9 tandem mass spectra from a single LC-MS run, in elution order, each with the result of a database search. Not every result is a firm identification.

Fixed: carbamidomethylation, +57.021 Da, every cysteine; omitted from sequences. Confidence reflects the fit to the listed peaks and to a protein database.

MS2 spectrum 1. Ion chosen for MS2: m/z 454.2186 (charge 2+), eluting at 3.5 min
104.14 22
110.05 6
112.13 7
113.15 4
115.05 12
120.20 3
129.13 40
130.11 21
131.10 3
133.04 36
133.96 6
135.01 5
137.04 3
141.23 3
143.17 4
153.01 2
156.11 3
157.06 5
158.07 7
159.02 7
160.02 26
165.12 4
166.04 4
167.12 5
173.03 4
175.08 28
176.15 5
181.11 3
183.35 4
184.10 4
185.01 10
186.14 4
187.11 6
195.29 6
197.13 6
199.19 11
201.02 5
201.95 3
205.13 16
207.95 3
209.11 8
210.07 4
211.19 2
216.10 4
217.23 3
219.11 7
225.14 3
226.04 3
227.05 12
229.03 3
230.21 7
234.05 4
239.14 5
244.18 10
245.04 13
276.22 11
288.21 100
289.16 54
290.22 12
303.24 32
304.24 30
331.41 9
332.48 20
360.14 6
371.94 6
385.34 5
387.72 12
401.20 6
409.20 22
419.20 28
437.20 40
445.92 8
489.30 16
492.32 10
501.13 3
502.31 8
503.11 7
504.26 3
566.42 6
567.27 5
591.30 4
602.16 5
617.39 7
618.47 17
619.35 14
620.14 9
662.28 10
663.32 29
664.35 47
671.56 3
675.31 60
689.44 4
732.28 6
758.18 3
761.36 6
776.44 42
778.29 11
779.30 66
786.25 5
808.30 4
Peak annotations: none made
Ranking: unknown

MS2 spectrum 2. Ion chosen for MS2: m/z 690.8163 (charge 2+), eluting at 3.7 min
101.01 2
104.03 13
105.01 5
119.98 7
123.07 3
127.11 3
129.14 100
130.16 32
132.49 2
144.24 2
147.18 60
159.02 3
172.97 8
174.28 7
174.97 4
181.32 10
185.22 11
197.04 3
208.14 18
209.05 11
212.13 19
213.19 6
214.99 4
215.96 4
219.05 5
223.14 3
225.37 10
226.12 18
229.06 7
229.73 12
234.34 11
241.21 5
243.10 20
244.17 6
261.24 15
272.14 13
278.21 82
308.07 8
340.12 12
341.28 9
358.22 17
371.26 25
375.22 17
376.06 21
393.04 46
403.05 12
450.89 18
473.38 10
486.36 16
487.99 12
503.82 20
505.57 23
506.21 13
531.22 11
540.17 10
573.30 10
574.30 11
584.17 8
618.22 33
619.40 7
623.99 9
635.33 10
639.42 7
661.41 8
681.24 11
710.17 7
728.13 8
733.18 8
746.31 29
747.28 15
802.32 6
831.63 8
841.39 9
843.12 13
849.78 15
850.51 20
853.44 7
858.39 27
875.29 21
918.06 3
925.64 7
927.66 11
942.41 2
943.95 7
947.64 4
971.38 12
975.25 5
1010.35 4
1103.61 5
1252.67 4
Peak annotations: [(147.18, "y1 +K"), (278.21, "y2 +M"), (393.04, "y3 +D"), (506.21, "y4 +L"), (635.33, "y5 +E"), (850.51, "y7 +SQ"), (1010.35, "y8 +C"), (1252.67, "y10 +NQ"), (243.10, "b2 +KN"), (371.26, "b3 +Q"), (531.22, "b4 +C"), (618.22, "b5 +S"), (746.31, "b6 +Q"), (875.29, "b7 +E"), (1103.61, "b9 +LD"), (129.14, "y1-H2O"), (375.22, "y3-H2O"), (376.06, "y3-NH3"), (226.12, "b2-NH3"), (858.39, "b7-NH3"), (971.38, "b8-NH3"), (101.01, "a1"), (104.03, "imm. M"), (619.40, "b5 13C"), (747.28, "b6 13C")]
Ranking:
#1 KNQCSQELDMK 0.85
#2 KNQCSQEIDMK 0.15
The I/L forms fit the peaks equally well.
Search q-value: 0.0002

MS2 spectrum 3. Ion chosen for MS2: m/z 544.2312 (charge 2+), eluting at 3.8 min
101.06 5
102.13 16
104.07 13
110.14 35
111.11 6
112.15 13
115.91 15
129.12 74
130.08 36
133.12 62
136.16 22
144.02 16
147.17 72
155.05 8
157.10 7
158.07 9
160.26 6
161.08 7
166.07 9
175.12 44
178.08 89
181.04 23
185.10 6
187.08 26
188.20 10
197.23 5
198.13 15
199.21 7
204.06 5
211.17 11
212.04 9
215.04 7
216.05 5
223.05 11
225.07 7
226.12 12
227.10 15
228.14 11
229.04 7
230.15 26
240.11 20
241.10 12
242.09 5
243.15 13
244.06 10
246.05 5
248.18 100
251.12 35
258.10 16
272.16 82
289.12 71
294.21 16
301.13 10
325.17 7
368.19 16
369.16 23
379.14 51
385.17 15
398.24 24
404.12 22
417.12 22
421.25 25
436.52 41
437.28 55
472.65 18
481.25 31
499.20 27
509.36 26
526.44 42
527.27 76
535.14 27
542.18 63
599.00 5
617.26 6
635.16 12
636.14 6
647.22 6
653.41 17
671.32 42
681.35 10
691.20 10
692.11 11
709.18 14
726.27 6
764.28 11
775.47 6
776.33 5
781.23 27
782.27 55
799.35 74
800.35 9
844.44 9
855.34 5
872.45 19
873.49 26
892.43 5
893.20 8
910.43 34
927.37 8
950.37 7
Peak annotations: [(147.17, "y1 +K"), (248.18, "y2 +T"), (379.14, "y3 +M"), (542.18, "y4 +Y"), (671.32, "y5 +E"), (799.35, "y6 +Q"), (927.37, "y7 +Q"), (289.12, "b2 +CQ"), (417.12, "b3 +Q"), (709.18, "b5 +EY"), (129.12, "y1-H2O"), (230.15, "y2-H2O"), (691.20, "b5-H2O"), (133.12, "a1"), (535.14, "precursor-H2O^2"), (104.07, "imm. M"), (136.16, "imm. Y"), (800.35, "y6 13C")]
Ranking:
#1 CQQEYMTK 0.99
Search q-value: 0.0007

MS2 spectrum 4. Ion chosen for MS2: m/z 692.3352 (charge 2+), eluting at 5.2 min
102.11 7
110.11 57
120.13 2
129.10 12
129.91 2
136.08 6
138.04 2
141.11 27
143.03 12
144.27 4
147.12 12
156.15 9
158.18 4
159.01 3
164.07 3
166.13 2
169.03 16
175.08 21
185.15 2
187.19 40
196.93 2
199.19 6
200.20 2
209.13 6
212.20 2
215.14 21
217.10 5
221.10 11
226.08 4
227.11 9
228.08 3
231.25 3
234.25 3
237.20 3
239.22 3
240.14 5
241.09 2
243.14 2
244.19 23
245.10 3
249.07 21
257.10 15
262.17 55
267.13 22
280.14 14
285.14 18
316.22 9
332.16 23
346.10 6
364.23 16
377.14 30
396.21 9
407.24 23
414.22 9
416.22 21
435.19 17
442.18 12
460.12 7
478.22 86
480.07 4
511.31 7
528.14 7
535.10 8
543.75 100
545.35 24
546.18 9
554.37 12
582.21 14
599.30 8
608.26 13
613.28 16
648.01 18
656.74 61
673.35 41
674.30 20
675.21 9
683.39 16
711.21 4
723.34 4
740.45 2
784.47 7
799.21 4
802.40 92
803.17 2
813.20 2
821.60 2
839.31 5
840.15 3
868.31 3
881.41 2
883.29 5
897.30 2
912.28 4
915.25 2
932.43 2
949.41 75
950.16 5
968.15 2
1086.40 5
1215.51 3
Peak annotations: [(175.08, "y1 +R"), (416.22, "y3 +QL"), (545.35, "y4 +E"), (673.35, "y5 +Q"), (802.40, "y6 +E"), (949.41, "y7 +F"), (543.75, "y8^2 +H"), (1215.51, "y9 +E"), (608.26, "y9^2"), (656.74, "y10^2 +P"), (169.03, "b2 +AP"), (435.19, "b4 +EH"), (582.21, "b5 +F"), (711.21, "b6 +E"), (839.31, "b7 +Q"), (158.18, "y1-NH3"), (784.47, "y6-H2O"), (932.43, "y7-NH3"), (599.30, "y9-H2O^2"), (280.14, "b3-H2O"), (141.11, "a2"), (407.24, "a4"), (683.39, "precursor-H2O^2"), (110.11, "imm. H"), (120.13, "imm. F"), (546.18, "y4 13C"), (674.30, "y5 13C"), (840.15, "b7 13C")]
Ranking:
#1 APEHFEQEQLR 0.99
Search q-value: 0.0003

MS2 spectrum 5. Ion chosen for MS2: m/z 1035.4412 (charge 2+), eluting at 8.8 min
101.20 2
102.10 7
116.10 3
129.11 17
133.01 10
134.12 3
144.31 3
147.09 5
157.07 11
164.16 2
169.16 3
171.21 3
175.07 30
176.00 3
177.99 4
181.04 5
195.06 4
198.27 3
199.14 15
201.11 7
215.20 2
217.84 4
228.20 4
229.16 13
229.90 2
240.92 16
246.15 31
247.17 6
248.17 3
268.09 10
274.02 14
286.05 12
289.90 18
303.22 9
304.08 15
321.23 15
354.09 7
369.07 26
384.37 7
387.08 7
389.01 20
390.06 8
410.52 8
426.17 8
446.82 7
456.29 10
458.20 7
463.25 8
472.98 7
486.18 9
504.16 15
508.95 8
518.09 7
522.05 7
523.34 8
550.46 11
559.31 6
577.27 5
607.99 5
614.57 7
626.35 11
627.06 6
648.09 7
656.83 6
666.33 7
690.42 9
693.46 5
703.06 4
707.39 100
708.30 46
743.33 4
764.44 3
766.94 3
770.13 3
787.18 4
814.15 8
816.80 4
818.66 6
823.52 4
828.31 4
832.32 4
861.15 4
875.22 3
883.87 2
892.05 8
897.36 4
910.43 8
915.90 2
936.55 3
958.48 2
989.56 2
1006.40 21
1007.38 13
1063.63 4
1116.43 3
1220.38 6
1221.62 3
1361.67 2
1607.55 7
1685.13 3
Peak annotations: [(707.39, "y6"), (1006.40, "y9 +PSD"), (883.87, "y16^2"), (577.27, "b5"), (1361.67, "y13-NH3"), (286.05, "b3-H2O"), (559.31, "b5-H2O"), (832.32, "b8-H2O"), (147.09, "a2"), (157.07, "b2-H2O or y1-H2O"), (175.07, "y1 or b2"), (304.08, "b3 or y2"), (504.16, "y4-H2O or y9^2"), (708.30, "y6 13C"), (1007.38, "y9 13C")]
Ranking:
#1 SSECLDGTLTPSDGQSMER 0.90
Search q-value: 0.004

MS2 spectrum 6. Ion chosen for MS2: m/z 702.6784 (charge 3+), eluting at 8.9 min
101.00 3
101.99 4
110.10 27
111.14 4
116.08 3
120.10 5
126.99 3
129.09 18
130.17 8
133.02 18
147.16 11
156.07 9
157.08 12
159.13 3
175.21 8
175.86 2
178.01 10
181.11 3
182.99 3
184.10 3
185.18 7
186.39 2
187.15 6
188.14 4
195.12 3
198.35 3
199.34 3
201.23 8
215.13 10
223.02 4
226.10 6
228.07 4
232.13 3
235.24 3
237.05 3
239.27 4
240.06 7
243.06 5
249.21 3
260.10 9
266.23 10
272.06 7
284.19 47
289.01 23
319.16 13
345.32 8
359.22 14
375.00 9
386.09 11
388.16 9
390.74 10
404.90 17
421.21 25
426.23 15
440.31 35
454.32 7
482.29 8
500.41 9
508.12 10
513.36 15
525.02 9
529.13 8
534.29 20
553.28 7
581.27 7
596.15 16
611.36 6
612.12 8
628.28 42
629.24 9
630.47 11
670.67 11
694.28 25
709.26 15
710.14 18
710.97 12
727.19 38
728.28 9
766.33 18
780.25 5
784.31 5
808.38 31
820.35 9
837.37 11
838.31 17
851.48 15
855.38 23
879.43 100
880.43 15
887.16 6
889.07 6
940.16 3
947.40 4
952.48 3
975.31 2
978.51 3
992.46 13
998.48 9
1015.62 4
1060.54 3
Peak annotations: [(147.16, "y1 +K"), (513.36, "y4 +NDH"), (628.28, "y5 +D"), (727.19, "y6 +V"), (855.38, "y7 +Q"), (185.18, "b2 +IA"), (421.21, "b4 +VH"), (534.29, "b5 +L"), (694.28, "b6 +C"), (808.38, "b7 +N"), (404.90, "b7^2"), (879.43, "b8 +A"), (440.31, "b8^2"), (992.46, "b9 +L"), (129.09, "y1-H2O"), (709.26, "y6-H2O"), (837.37, "y7-H2O"), (838.31, "y7-NH3"), (157.08, "a2"), (851.48, "a8"), (266.23, "b3-H2O or y2-H2O"), (284.19, "y2 or b3"), (110.10, "imm. H"), (629.24, "y5 13C"), (728.28, "y6 13C"), (880.43, "b8 13C")]
Ranking:
#1 IAVHLCNALVCQVDNDHK 0.99
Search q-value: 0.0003

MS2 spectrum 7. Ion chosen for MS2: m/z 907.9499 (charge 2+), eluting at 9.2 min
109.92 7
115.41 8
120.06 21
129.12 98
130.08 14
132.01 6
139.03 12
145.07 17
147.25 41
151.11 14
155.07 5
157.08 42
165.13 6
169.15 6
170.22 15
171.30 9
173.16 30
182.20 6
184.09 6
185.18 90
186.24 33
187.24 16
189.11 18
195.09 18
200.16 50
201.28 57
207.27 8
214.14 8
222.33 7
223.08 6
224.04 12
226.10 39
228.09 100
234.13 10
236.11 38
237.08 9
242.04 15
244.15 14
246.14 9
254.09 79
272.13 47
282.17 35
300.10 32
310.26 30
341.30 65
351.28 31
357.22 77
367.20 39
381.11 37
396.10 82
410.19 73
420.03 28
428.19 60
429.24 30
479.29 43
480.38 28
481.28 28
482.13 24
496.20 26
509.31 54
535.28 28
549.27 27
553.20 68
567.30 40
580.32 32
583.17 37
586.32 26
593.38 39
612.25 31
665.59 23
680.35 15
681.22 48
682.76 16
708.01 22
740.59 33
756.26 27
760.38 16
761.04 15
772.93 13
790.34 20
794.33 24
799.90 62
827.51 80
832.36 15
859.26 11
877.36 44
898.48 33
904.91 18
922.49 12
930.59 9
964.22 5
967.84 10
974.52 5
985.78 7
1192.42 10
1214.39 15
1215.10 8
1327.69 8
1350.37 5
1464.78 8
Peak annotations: [(147.25, "y1 +K"), (479.29, "y4 +FGK"), (593.38, "y5 +N"), (740.59, "y6 +F"), (827.51, "y7 +S"), (898.48, "y8 +A"), (985.78, "y9 +S"), (1327.69, "y13"), (708.01, "y14^2 +S"), (799.90, "y16^2 +PS"), (129.12, "y1-H2O"), (189.11, "a2"), (120.06, "imm. F")]
Ranking:
#1 TDPSSLGATSASFNFGKK 0.90
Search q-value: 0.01

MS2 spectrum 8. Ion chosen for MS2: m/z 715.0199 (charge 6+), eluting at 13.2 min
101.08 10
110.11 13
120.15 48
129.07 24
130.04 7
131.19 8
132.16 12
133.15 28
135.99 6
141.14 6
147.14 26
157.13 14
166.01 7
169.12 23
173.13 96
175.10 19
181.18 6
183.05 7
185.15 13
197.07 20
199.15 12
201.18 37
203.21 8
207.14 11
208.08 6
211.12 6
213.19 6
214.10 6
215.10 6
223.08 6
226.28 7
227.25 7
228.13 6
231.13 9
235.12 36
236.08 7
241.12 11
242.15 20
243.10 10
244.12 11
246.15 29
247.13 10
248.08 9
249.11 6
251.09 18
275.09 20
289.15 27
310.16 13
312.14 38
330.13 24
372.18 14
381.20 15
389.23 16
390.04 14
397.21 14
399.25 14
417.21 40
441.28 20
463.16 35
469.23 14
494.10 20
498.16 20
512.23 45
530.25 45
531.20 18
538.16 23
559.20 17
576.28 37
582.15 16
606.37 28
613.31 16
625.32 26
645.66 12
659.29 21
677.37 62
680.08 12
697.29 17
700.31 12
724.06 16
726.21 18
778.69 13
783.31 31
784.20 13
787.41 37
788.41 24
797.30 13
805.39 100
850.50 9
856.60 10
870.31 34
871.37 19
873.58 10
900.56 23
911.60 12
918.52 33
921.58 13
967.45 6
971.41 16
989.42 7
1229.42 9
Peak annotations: [(147.14, "y1 +K"), (246.15, "y2 +V"), (181.18, "y3^2 +D"), (498.16, "y4 +H"), (613.31, "y5 +D"), (783.31, "y7 +GL"), (870.31, "y8 +S"), (971.41, "y9 +T"), (918.52, "y17^2"), (175.10, "b2 +SS"), (463.16, "b4 +CQ"), (576.28, "b5 +I"), (129.07, "y1-H2O"), (559.20, "b5-NH3"), (110.11, "imm. H"), (120.15, "imm. F"), (784.20, "y7 13C"), (871.37, "y8 13C")]
Ranking:
#1 SSCQIIQFMEGDKGGVVNCLEPHPHLPVLATSGLDHDVK 0.90
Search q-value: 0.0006

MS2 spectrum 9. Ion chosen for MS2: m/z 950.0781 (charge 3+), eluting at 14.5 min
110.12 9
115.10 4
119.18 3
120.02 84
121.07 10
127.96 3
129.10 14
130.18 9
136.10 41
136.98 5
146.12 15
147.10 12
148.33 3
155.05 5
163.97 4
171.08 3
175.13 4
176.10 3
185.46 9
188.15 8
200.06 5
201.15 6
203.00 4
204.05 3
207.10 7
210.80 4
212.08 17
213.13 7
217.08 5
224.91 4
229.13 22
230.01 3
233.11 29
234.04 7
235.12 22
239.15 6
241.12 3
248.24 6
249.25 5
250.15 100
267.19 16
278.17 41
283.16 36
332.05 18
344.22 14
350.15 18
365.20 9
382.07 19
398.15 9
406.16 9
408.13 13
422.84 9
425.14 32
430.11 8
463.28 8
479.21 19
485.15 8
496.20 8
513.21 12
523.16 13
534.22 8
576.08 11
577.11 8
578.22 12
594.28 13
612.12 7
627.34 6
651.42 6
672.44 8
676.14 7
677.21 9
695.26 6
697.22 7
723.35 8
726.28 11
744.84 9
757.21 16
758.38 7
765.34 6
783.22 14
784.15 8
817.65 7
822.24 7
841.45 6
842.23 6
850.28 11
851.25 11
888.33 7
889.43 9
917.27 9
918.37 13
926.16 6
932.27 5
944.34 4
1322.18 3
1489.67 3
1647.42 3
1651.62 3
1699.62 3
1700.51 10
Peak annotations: [(147.10, "y1 +K"), (248.24, "y2 +T"), (479.21, "y5 +SSG"), (594.28, "y6 +D"), (917.27, "y8 +CY"), (578.22, "y10^2 +TH"), (744.84, "y13^2 +AVY"), (1699.62, "y15 +PN"), (850.28, "y15^2"), (278.17, "b2 +NY"), (425.14, "b3 +F"), (627.34, "b5 +SD"), (129.10, "y1-H2O"), (841.45, "y15-H2O^2"), (408.13, "b3-NH3"), (723.35, "b6-NH3"), (250.15, "a2"), (110.12, "imm. H"), (120.02, "imm. F"), (136.10, "imm. Y")]
Ranking:
#1 NYFSDIDFFPNAVYTHCYDSSGTK 0.99
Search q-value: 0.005

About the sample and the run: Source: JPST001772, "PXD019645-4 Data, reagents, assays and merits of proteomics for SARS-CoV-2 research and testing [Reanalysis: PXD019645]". Spectral libraries for DIA and PRM assays of viral proteins were also generated. For digestion, trypsin was used. Analysis was carried out on Orbitrap Fusion Lumos. Fragments were measured at unit resolution, so match them within 0.5 m/z.